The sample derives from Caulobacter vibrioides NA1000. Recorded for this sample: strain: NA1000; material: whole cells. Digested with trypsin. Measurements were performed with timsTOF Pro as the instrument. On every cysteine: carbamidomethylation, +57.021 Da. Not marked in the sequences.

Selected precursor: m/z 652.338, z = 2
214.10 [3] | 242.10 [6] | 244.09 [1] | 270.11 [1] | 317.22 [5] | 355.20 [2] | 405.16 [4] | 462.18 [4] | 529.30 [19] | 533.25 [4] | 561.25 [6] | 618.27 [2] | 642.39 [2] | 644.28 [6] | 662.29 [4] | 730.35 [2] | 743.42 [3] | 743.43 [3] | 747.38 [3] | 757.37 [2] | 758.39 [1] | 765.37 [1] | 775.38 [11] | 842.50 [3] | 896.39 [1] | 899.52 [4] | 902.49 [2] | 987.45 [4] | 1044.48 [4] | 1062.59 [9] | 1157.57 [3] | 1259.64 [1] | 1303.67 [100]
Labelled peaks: no assignments
Sequences that fit: none found
Precursor neutral mass: 1302.661 Da